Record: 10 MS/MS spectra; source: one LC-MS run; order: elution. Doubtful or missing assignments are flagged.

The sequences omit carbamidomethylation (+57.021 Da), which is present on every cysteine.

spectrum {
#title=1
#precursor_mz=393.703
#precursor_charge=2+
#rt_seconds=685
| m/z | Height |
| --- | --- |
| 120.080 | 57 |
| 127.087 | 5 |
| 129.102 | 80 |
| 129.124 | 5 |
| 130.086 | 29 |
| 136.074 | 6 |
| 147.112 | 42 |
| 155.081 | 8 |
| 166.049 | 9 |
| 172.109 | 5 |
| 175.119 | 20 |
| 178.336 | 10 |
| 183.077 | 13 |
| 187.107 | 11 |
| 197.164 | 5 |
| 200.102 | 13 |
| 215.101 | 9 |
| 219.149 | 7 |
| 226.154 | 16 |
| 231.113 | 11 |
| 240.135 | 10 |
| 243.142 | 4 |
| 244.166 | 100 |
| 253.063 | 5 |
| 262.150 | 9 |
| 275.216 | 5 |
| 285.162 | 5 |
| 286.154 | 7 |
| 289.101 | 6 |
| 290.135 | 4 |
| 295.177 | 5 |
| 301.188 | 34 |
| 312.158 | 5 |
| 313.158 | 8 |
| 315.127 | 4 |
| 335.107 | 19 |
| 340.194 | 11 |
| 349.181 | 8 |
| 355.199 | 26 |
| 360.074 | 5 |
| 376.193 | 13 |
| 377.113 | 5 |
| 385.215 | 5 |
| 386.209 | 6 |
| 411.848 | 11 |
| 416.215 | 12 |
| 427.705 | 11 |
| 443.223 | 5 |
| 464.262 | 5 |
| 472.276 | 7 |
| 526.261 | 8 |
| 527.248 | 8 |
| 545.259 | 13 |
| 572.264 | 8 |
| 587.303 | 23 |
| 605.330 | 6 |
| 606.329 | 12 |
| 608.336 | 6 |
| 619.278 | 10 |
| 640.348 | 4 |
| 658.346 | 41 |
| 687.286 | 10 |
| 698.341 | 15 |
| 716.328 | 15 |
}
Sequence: AQDVEPK (0.90)
Mods: none | Species: Mus musculus
Fragment matches: 244.166 = y2; 129.102 = y1-H2O; 147.112 = y1; 130.086 = y1-NH3; 355.199 = y3-H2O; 587.303 = y5; 226.154 = y2-H2O; 698.341 = y6-NH3; 200.102 = b2; 183.077 = b2-NH3; 349.181 = y6-H2O(2+); 472.276 = y4; 172.109 = a2; 315.127 = b3

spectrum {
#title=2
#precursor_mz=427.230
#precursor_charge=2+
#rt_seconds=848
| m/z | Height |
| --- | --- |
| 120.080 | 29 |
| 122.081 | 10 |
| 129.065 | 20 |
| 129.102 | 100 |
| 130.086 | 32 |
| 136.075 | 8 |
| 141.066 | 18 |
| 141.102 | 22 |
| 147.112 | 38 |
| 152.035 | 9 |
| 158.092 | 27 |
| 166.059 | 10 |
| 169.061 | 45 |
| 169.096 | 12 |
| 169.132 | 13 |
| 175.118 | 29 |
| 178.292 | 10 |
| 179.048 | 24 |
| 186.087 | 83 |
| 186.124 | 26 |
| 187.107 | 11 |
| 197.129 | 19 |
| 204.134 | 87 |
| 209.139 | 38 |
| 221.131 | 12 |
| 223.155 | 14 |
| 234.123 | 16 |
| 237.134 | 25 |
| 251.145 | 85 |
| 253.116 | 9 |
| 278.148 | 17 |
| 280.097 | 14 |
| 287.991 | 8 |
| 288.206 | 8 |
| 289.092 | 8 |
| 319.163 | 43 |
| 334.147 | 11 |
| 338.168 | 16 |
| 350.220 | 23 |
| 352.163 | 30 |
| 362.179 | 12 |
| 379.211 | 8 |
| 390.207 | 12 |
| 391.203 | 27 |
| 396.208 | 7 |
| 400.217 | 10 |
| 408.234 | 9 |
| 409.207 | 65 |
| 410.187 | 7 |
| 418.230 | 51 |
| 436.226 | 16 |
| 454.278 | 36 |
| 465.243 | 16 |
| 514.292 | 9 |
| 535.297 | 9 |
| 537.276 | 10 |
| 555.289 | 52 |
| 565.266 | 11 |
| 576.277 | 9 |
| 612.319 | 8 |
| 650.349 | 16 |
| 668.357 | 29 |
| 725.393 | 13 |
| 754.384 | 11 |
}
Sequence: GQLHVDGK (0.99)
Mods: none | Species: Mus musculus
Fragment matches: 129.102 = y1-H2O; 204.134 = y2; 186.087 = b2; 555.289 = y5; 418.230 = y4; 169.061 = b2-NH3; 319.163 = y3; 147.112 = y1; 130.086 = y1-NH3; 352.163 = int(HVD); 158.092 = a2; 186.124 = y2-H2O; 350.220 = int(LHV); 278.148 = y5(2+); 436.226 = b4; 465.243 = int(LHVD); 390.207 = y7-NH3(2+); 187.107 = y2-NH3; 537.276 = y5-H2O; 400.217 = y4-H2O; 535.297 = b5; 408.234 = a4; 379.211 = int(QLH)

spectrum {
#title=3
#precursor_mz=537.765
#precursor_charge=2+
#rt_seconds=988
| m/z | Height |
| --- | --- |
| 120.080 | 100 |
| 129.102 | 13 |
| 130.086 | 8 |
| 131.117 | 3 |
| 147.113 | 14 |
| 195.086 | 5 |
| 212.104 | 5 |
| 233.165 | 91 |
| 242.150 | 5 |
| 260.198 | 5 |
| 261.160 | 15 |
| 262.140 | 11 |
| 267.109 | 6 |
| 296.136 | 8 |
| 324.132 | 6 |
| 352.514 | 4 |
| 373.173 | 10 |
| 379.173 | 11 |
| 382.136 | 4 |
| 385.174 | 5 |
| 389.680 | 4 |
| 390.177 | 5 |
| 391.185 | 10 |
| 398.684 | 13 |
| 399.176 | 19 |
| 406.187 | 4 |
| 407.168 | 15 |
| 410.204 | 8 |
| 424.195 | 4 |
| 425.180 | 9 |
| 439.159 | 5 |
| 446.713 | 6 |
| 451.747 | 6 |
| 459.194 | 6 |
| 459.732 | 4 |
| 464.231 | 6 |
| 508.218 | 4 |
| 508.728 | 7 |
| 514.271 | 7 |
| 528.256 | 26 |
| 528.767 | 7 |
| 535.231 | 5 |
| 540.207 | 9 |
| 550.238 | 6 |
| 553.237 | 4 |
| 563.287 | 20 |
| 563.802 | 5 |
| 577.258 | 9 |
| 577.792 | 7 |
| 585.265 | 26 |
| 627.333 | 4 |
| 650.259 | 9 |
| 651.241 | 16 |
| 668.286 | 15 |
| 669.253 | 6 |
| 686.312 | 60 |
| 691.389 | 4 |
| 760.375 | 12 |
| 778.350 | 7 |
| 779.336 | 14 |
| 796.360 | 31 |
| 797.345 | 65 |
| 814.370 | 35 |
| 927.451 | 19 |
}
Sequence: FLQTGHEDK (0.99)
Mods: none | Species: Mus musculus
Fragment matches: 120.080 = Imm-F; 233.165 = a2; 797.345 = y7-NH3; 686.312 = y6; 814.370 = y7; 796.360 = b7-NH3; 585.265 = y5; 927.451 = y8; 399.176 = y7-NH3(2+); 261.160 = b2; 147.113 = y1; 129.102 = y1-H2O; 398.684 = b7-NH3(2+); 262.140 = y2; 373.173 = y3-H2O; 391.185 = y3; 425.180 = int(TGHE); 296.136 = int(TGH); 130.086 = y1-NH3; 324.132 = int(GHE); 267.109 = int(HE); 464.231 = y8(2+); 195.086 = int(GH); 439.159 = int(GHED); 242.150 = int(LQ); 382.136 = int(HED); 424.195 = int(QTGH)

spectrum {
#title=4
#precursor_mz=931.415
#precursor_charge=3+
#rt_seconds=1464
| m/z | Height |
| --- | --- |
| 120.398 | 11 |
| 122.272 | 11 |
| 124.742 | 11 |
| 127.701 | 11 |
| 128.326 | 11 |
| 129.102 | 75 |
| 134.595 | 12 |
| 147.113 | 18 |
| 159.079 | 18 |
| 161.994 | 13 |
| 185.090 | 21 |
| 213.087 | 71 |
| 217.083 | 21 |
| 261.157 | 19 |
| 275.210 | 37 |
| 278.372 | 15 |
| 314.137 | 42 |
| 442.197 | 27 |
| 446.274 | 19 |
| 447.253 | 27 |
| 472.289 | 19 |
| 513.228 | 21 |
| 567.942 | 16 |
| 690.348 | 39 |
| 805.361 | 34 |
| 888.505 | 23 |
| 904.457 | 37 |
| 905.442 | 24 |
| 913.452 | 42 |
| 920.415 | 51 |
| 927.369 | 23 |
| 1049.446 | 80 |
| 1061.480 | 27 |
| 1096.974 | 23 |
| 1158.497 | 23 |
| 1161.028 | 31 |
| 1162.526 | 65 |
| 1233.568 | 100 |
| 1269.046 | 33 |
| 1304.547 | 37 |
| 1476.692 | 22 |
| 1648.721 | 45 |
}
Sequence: GTPDTGAASEEKGDTAAALEDDNEGDKK (0.99)
Mods: none | Species: Mus musculus
Fragment matches: 1233.568 = y11; 1049.446 = y9; 129.102 = y1-H2O; 213.087 = int(PD); 1162.526 = y10; 1648.721 = y16; 314.137 = int(TPD); 690.348 = y6; 275.210 = y2; 805.361 = y7; 1269.046 = y25(2+); 1161.028 = y23(2+); 1061.480 = y20(2+); 442.197 = int(PDTGA); 447.253 = y4; 1096.974 = y21(2+); 1476.692 = y14; 217.083 = int(DT); 159.079 = b2; 147.113 = y1

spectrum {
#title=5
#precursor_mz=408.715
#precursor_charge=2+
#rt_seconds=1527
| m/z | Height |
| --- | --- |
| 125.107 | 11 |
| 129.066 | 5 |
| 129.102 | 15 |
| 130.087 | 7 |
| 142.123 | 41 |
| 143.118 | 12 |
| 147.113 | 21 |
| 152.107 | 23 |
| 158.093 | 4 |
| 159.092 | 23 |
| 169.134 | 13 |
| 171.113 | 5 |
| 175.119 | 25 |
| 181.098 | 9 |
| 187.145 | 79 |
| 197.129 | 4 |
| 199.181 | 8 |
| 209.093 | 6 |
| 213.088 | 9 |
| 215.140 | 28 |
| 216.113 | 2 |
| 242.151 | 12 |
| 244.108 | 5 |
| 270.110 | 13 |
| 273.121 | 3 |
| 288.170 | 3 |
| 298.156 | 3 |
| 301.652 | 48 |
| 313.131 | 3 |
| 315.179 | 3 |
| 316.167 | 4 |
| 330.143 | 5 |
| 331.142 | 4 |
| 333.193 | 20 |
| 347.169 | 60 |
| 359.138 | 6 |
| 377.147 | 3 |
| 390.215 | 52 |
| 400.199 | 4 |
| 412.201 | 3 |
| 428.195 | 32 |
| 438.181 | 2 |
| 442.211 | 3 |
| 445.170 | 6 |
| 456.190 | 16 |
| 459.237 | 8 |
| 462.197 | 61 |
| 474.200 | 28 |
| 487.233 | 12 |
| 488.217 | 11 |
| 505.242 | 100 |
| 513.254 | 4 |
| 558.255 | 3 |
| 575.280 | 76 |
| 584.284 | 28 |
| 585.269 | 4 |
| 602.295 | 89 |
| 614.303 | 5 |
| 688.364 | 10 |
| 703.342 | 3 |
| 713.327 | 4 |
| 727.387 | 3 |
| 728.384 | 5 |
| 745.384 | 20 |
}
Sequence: AGLLDGDR (0.99)
Mods: none | Species: Mus musculus
Fragment matches: 575.280 = y5; 462.197 = y4; 347.169 = y3; 175.119 = y1; 745.384 = y7; 242.151 = b3; 688.364 = y6; 445.170 = y4-NH3; 129.066 = b2; 330.143 = y3-NH3; 158.093 = y1-NH3; 400.199 = precursor-NH3(2+); 558.255 = y5-NH3; 273.121 = y2-NH3

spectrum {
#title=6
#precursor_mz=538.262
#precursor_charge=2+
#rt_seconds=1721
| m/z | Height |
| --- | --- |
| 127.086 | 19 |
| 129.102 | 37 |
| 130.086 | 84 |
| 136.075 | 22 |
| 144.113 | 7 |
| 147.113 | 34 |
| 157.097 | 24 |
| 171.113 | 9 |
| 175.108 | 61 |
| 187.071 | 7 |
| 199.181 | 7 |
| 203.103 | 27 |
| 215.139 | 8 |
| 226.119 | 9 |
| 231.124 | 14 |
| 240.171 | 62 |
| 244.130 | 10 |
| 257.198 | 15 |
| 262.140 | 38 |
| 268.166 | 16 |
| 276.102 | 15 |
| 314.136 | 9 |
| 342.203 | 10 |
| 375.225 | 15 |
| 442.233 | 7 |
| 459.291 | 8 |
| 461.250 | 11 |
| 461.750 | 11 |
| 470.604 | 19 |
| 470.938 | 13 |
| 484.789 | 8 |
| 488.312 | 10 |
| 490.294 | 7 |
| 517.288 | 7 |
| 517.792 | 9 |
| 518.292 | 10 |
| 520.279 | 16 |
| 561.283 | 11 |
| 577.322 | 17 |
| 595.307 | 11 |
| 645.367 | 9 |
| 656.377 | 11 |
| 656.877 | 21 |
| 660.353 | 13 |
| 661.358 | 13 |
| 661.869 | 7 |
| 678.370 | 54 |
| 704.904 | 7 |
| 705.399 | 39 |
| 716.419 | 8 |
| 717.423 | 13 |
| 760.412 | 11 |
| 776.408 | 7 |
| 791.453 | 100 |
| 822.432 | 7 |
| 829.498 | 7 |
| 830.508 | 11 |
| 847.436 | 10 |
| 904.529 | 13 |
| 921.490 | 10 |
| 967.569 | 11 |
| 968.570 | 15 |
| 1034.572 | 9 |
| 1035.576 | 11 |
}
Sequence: NNSDWLQAK (0.90)
Mods: none | Species: Mus musculus
Fragment matches: 130.086 = y1-NH3; 129.102 = y1-H2O; 147.113 = y1; 760.412 = y6; 847.436 = y7; 645.367 = y5; 459.291 = y4

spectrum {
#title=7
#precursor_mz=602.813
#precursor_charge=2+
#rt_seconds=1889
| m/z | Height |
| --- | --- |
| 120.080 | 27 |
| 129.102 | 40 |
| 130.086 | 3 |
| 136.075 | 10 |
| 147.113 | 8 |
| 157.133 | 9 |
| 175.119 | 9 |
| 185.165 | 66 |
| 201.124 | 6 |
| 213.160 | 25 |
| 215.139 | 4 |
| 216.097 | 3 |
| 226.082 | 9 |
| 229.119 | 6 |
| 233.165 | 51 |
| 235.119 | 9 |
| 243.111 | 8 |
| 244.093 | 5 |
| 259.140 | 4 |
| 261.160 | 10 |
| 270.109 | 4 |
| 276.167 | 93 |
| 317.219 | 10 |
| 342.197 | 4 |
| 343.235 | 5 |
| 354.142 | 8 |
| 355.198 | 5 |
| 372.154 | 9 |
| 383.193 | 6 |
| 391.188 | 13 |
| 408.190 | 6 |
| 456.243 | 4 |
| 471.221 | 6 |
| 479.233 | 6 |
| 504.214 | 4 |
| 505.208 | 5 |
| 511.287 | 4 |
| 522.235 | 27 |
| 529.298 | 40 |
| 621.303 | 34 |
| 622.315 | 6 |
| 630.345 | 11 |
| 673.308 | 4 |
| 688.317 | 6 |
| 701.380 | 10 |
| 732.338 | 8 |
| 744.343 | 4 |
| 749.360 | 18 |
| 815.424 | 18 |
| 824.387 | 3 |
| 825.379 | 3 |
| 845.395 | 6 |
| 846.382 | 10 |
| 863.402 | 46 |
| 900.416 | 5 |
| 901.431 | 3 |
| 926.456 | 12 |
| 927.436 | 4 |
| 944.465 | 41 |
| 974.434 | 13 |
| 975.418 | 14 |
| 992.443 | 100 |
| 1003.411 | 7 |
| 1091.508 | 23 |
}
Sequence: FIENATPDGLK (0.99)
Mods: none | Species: Mus musculus
Fragment matches: 233.165 = a2; 944.465 = y9; 129.102 = y1-H2O; 529.298 = y5; 120.080 = Imm-F; 815.424 = y8; 926.456 = y9-H2O; 630.345 = y6; 261.160 = b2; 317.219 = y3; 701.380 = y7; 147.113 = y1; 383.193 = int(PDGL); 511.287 = y5-H2O; 270.109 = int(PDG); 130.086 = y1-NH3
Probable co-eluting peptide: ALNDHHVYLEGTLLKPNM(ox)VTAGHACTK/5 at m/z 602.11, with 408.190 = y3; 673.308 = y6; 688.317 = b6; 744.343 = y7; 845.395 = y8

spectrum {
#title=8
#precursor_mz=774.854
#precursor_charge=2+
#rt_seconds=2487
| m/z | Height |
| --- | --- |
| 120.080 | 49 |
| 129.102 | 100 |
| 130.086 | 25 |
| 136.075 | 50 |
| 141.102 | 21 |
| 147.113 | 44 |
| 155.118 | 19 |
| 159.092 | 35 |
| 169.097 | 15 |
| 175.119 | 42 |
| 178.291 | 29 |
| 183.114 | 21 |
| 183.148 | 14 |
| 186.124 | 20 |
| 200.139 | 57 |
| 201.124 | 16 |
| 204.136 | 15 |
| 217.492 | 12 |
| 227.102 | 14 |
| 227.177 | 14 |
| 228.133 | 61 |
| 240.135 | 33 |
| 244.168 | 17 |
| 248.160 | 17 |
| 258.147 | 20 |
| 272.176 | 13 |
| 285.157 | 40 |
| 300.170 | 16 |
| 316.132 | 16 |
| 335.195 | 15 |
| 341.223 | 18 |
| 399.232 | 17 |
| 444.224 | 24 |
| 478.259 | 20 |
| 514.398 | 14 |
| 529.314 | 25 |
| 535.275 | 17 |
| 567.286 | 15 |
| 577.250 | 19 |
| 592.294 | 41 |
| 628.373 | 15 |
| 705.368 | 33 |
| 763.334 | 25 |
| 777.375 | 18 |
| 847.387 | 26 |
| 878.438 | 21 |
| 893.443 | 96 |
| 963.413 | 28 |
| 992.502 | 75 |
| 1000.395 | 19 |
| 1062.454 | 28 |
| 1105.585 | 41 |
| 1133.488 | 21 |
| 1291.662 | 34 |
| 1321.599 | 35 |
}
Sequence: NLGMAVEAWDEEGK (0.99)
Mods: none | Species: Mus musculus
Fragment matches: 129.102 = y1-H2O; 228.133 = b2; 200.139 = a2; 147.113 = y1; 285.157 = b3; 1321.599 = y12; 159.092 = Imm-W; 1062.454 = y9; 963.413 = y8; 130.086 = y1-NH3; 763.334 = y6; 1133.488 = y10; 186.124 = y2-H2O; 577.250 = y5; 204.136 = y2

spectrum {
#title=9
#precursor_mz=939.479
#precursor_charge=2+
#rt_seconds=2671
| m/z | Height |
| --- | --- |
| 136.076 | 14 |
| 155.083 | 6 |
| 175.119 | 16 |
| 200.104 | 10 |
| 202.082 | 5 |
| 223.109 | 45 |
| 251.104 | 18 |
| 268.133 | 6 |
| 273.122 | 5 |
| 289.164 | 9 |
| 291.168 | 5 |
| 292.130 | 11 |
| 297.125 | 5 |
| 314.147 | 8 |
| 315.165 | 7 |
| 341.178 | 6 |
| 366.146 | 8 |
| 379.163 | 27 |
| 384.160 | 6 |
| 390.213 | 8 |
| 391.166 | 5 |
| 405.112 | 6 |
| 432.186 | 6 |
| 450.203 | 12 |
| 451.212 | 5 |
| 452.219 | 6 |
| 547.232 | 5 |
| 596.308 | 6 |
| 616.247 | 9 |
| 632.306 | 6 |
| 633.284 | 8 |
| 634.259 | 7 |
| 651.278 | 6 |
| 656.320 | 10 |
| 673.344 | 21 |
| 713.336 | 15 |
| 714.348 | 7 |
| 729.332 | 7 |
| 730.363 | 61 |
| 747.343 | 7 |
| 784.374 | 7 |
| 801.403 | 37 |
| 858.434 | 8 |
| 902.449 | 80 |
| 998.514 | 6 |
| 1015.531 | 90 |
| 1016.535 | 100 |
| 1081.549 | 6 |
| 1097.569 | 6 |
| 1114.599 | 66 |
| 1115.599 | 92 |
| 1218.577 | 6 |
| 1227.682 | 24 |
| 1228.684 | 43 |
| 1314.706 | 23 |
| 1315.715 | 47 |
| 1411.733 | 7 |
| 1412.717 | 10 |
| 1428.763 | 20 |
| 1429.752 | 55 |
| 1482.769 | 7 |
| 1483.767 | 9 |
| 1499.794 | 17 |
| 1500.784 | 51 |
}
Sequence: SYQANSLVITAGPWTNR (0.99)
Mods: none | Species: Mus musculus
Fragment matches: 1016.535 = y9 isotope; 1015.531 = y9; 902.449 = y8; 1114.599 = y10; 730.363 = y6; 223.109 = a2; 801.403 = y7; 379.163 = b3; 1227.682 = y11; 1314.706 = y12; 673.344 = y5; 1428.763 = y13; 251.104 = b2; 1499.794 = y14; 175.119 = y1; 713.336 = y6-NH3; 136.076 = Imm-Y; 450.203 = b4; 292.130 = int(YQ); 200.104 = int(QA); 656.320 = y5-NH3; 1483.767 = y14-NH3 isotope; 289.164 = y2; 314.147 = int(QAN); 390.213 = y3; 315.165 = int(NSL); 634.259 = b6-NH3; 1482.769 = y14-NH3; 1411.733 = y13-NH3; 747.343 = b7-NH3; 784.374 = y7-NH3; 1097.569 = y10-NH3; 998.514 = y9-NH3; 651.278 = b6; 432.186 = b4-H2O; 155.083 = int(GP); 202.082 = int(NS); 273.122 = int(ANS)

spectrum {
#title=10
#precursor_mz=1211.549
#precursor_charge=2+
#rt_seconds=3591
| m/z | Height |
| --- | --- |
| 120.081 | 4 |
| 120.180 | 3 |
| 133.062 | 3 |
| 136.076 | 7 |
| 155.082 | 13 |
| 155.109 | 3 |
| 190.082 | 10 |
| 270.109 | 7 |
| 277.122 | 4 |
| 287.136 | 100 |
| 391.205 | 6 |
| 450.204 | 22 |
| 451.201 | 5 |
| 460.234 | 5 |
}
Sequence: AYGVVSMCIGTGMGAAAVFEYPGN (0.60)
Fragment matches: 287.136 = y3; 450.204 = y4; 155.082 = int(PG); 190.082 = y2; 270.109 = y3-NH3; 136.076 = Imm-Y; 391.205 = b4; 277.122 = int(FE); 120.081 = Imm-F; 133.062 = y1

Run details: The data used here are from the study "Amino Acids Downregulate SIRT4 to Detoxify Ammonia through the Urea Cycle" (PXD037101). The sample material stems from Mus musculus. The sample: material: liver; extract: carbamyl-lysine peptide immunoenrichment. Digested with trypsin. Instrument used: Orbitrap Fusion Lumos. Fragmentation used: HCD.